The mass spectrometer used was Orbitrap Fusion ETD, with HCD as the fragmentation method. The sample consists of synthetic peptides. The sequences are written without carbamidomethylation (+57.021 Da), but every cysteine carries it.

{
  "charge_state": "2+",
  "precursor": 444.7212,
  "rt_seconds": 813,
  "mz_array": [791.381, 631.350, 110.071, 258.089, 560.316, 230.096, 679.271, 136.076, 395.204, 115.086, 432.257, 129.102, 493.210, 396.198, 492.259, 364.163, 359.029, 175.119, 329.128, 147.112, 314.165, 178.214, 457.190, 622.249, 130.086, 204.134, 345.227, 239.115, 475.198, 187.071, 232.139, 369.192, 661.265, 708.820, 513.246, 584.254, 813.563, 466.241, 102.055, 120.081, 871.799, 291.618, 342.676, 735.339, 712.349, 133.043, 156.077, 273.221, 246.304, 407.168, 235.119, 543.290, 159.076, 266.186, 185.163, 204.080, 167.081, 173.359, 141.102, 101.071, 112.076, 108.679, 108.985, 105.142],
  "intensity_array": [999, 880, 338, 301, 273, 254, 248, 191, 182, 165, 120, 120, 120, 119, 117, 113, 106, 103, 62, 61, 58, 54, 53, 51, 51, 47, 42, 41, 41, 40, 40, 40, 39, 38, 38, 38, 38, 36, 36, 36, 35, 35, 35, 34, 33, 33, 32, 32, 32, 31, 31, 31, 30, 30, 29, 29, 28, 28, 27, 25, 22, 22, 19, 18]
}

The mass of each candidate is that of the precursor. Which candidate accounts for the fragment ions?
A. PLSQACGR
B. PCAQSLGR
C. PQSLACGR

B, that is, PCAQSLGR.

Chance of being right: 99%
Annotation:
* 101.071 = Q immonium
* 133.043 = C(cam) immonium
* 175.119 = y_1
* 230.096 = a_2
* 232.139 = y_2
* 258.089 = b_2
* 329.128 = b_3
* 345.227 = y_3
* 396.198 = y_7++
* 432.257 = y_4
* 457.190 = b_4
* 543.290 = y_5-NH3
* 560.316 = y_5
* 631.350 = y_6
* 791.381 = y_7